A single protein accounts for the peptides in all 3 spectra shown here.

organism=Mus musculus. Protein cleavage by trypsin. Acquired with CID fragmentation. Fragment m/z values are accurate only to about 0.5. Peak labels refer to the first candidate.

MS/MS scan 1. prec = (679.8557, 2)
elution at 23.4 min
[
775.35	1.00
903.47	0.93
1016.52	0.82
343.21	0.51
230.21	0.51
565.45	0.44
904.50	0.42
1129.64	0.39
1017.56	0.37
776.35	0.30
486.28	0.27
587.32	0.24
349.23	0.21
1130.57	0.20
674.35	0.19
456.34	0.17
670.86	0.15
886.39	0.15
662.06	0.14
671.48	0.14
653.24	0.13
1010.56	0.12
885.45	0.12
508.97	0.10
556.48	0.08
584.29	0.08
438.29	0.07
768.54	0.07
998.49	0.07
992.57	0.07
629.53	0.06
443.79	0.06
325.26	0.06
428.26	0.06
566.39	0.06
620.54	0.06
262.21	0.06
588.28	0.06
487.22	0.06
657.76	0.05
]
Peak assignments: 230.21 b_2 | 262.21 y_2 | 325.26 b_3-H2O | 343.21 b_3 | 349.23 y_3 | 428.26 a_4 | 438.29 b_4-H2O | 456.34 b_4 | 486.28 y_4 | 487.22 y_4 isotope | 508.97 y_9++ | 556.48 y_10-H2O++ or a_5 | 565.45 y_10++ | 584.29 b_5 | 587.32 y_5 | 588.28 y_5 isotope | 620.54 y_11-H2O++ | 629.53 y_11++ | 670.86 precursor-H2O++ | 674.35 y_6 | 775.35 y_7 | 776.35 y_7 isotope | 885.45 y_8-H2O | 886.39 y_8-NH3 | 903.47 y_8 | 904.50 y_8 isotope | 992.57 b_9-H2O | 998.49 y_9-H2O | 1010.56 b_9 | 1016.52 y_9 | 1017.56 y_9 isotope | 1129.64 y_10 | 1130.57 y_10 isotope
Leading candidate: TQILQTSTHSSR
Est. probability: 99%

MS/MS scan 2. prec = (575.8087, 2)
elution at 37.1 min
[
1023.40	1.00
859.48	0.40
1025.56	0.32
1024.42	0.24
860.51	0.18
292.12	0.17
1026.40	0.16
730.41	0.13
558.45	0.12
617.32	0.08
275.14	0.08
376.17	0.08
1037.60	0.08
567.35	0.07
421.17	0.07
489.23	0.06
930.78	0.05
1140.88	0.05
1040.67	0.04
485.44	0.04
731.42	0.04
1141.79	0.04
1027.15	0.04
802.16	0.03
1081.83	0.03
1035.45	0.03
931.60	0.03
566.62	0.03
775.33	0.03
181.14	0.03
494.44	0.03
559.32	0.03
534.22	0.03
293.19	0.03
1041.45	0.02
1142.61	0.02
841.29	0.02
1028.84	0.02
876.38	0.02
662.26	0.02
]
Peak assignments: 275.14 y_3 | 292.12 b_2 | 376.17 y_4 | 421.17 b_3 | 489.23 y_5 | 494.44 y_9++ | 534.22 b_4 | 617.32 y_6 | 662.26 b_5 | 730.41 y_7 | 731.42 y_7 isotope | 775.33 b_6 | 859.48 y_8 | 860.51 y_8 isotope | 876.38 b_7
Leading candidate: YQELQITAGK
Est. probability: 99%

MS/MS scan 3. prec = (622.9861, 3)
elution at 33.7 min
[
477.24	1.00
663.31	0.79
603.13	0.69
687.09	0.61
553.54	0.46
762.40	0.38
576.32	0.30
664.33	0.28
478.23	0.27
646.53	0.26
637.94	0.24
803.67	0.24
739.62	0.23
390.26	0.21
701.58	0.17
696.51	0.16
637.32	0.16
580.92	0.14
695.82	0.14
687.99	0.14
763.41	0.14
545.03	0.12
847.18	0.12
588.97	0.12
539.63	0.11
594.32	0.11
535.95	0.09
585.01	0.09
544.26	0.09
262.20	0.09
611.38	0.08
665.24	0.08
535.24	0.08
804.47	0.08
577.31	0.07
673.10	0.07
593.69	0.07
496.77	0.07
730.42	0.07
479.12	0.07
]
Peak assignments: 262.20 y_2 | 390.26 y_3 | 477.24 y_4 | 478.23 y_4 isotope | 496.77 b_11++ | 544.26 b_12-H2O++ | 553.54 b_12++ | 576.32 y_5 | 577.31 y_5 isotope | 603.13 b_13++ | 637.32 b_8 or b_14-H2O++ | 646.53 b_14++ | 663.31 y_6 | 664.33 y_6 isotope | 673.10 y_13++ | 687.09 b_15-H2O++ | 695.82 b_15++ | 701.58 y_14++ | 730.42 b_16-H2O++ | 739.62 b_16++ | 762.40 y_7 | 763.41 y_7 isotope | 803.67 y_16++ or b_17++ | 847.18 y_17++ or b_18++
Leading candidate: SSSGFGGGRQALVSVSQSR
Est. probability: 99%

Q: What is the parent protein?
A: Keratin, type II cytoskeletal 1b (Krt77, Q6IFZ6).

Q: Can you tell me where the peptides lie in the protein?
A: SSSGFGGGRQALVSVSQSR (23-41), YQELQITAGK (364-373), TQILQTSTHSSR (556-567).

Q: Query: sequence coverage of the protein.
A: 41 of its 572 residues (7%).